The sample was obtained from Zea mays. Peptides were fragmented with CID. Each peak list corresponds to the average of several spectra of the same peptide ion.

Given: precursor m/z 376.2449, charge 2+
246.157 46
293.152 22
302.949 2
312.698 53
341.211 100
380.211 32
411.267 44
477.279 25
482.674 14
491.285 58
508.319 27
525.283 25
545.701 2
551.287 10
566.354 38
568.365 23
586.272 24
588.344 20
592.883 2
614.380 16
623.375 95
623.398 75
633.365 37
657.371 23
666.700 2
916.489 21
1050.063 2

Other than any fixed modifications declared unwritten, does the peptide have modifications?
No.

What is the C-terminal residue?
Lysine, written K.

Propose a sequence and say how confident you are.
KGPKPPK
Conf.: 98%

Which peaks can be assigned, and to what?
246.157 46 b5-NH3++
293.152 22 unassigned
302.949 2 unassigned
312.698 53 unassigned
341.211 100 y3
380.211 32 unassigned
411.267 44 b4
477.279 25 unassigned
482.674 14 unassigned
491.285 58 b5-NH3
508.319 27 b5
525.283 25 unassigned
545.701 2 unassigned
551.287 10 unassigned
566.354 38 y5
568.365 23 unassigned
586.272 24 unassigned
588.344 20 b6-NH3
592.883 2 unassigned
614.380 16 unassigned
623.375 95 unassigned
623.398 75 y6
633.365 37 unassigned
657.371 23 unassigned
666.700 2 unassigned
916.489 21 unassigned
1050.063 2 unassigned

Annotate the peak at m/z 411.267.
m/z 411.267, ion b4, the first 4 residues (KGPK), charge 1+.

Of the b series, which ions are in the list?
b4 and b5.